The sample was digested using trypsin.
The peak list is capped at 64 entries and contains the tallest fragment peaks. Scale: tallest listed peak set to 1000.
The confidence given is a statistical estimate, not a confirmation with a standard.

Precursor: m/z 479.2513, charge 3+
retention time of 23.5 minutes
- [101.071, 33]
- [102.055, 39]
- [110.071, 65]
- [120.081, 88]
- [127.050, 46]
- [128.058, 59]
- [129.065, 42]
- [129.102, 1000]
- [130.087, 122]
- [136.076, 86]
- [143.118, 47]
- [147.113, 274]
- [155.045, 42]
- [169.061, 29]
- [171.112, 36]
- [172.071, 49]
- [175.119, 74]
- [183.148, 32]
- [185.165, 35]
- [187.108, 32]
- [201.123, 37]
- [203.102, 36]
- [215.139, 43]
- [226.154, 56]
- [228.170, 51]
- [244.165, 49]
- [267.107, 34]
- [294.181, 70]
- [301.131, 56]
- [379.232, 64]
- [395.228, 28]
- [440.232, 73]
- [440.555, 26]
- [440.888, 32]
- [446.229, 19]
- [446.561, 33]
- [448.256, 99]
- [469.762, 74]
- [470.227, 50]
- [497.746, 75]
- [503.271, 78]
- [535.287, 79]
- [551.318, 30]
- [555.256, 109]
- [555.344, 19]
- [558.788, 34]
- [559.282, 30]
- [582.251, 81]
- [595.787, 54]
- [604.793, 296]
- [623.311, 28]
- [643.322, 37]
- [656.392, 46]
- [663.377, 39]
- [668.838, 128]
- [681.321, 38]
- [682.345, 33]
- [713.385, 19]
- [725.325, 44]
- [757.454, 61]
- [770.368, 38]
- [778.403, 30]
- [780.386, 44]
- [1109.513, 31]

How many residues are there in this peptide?
It has 13 residues.

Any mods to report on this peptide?
No modifications to list.

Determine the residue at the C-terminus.
K = lysine.

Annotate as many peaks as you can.
y1 +K (147.113); y2 +F (294.181); y4 +PG (448.256); y5 +S (535.287); y6 +K (663.377); y7 +D (778.403); y8^2 +T (440.232); y9^2 +D (497.746); y10 +D (1109.513); y10^2 (555.256); y11^2 +V (604.793); y12^2 +K (668.838); y12^3 (446.229); b2 +VK (228.170); y1-H2O (129.102); y1-NH3 (130.087); y11-H2O^2 (595.787); Imm-F (120.081)

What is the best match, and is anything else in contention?
VKVDDTDKSPGFK
Confidence: secure, 99%